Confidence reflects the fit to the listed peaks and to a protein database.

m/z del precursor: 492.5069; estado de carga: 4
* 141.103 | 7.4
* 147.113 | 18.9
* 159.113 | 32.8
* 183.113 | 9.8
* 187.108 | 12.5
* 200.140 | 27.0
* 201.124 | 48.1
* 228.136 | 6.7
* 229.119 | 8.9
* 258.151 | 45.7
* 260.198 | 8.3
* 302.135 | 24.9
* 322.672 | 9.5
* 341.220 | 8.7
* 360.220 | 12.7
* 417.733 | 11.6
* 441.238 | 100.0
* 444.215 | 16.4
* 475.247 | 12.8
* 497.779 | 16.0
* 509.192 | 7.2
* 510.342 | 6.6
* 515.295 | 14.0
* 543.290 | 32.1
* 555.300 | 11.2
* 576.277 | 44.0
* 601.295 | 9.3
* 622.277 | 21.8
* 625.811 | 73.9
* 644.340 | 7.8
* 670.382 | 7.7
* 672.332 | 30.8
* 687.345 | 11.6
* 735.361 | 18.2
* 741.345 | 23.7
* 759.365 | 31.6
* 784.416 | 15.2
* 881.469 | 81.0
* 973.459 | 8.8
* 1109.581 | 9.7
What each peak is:
| m/z | ion |
|---|---|
| 147.11 | y_1 |
| 260.20 | y_2 |
| 510.34 | y_4 |
| 784.42 | y_6 |
| 881.47 | y_7 |
| 441.24 | y_7^2 |
| 497.78 | y_8^2 |
| 1109.58 | y_9 |
| 543.29 | b_5 |
| 672.33 | b_6 |
| 759.37 | b_7 |
| 973.46 | b_9 |
| 515.30 | a_5 |
| 644.34 | a_6 |
| 159.11 | int. SV-CO |
| 187.11 | int. SV |
| 201.12 | int. EV-CO |
| 229.12 | int. EV |
| 302.14 | int. SVD |
| 509.19 | int. PNC[Carbamidomethyl]H |
| 622.28 | int. PNC[Carbamidomethyl]HL |
| 735.36 | int. PNC[Carbamidomethyl]HLI |
Proposed peptide: ASREVESVDLPNC[Carbamidomethyl]HLIK (firm, 99%)
Modifications: carbamidomethylation on C13; Calculated mass: 1965.9942 Da; Precursor error: +2.2 ppm; Bond coverage: 10 of 16; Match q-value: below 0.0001; Source protein: Serum paraoxonase/arylesterase 2 (Pon2, Q62086); Protein positions: 30-46; Stretches of unproven order: A1-V5, N12-C13, H14-L15

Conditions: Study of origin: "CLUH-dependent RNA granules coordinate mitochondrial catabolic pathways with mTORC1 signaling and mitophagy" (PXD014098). In terms of species, the sample is from Mus musculus. Sample conditions: material: primary hepatocytes; genotype: liver-specific Cluh knockout. Proteolysis was carried out with trypsin. The mass spectrometer used was Q Exactive, with HCD as the fragmentation method.